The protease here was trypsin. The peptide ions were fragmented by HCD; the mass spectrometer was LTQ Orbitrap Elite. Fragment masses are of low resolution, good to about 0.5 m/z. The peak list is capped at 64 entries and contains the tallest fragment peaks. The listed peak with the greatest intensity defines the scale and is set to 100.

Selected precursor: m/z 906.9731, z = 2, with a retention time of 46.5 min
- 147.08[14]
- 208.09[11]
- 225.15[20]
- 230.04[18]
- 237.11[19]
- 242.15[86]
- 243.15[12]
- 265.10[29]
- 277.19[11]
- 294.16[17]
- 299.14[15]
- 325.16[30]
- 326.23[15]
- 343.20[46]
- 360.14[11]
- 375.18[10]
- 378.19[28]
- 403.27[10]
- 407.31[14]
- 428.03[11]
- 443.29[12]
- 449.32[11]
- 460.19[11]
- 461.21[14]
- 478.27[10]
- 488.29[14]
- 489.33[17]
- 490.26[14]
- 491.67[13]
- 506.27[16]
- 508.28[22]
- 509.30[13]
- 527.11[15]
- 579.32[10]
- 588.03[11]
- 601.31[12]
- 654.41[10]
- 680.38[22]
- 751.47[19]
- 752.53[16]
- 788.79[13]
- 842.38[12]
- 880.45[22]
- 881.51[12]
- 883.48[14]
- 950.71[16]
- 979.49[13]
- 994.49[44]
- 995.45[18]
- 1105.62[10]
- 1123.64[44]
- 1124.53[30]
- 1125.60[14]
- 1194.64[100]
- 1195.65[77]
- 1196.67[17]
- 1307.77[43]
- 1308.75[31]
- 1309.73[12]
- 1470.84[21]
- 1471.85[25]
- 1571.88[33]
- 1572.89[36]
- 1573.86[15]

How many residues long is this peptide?
It has 16 residues.

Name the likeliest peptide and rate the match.
LQTYLAENEATATLFK
ID confidence: very high

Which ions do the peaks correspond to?
147.08 -> y1 +K | 294.16 -> y2 +F | 407.31 -> y3 +L | 508.28 -> y4 +T | 579.32 -> y5 +A | 680.38 -> y6 +T | 751.47 -> y7 +A | 880.45 -> y8 +E | 994.49 -> y9 +N | 1123.64 -> y10 +E | 1194.64 -> y11 +A | 1307.77 -> y12 +L | 654.41 -> y12(2+) | 1470.84 -> y13 +Y | 1571.88 -> y14 +T | 242.15 -> b2 +LQ | 343.20 -> b3 +T | 506.27 -> b4 +Y | 277.19 -> y2-NH3 | 225.15 -> b2-NH3 | 325.16 -> b3-H2O | 488.29 -> b4-H2O | 489.33 -> b4-NH3 | 601.31 -> b5-H2O | 478.27 -> a4 | 1105.62 -> y10-H2O or a10 | 881.51 -> y8 13C | 995.45 -> y9 13C | 1124.53 -> y10 13C | 1195.65 -> y11 13C | 1308.75 -> y12 13C | 1572.89 -> y14 13C

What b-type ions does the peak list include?
b2, b3 and b4.

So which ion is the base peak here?
m/z 1194.64 is labelled y11, which refers to the last 11 residues (AENEATATLFK), charge 1+.

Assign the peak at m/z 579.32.
The peak at m/z 579.32 comes from y5, that is, the last 5 residues (ATLFK), charge 1+.

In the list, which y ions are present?
y1, y2, y3, y4, y5, y6, y7, y8, y9, y10, y11, y12, y13 and y14.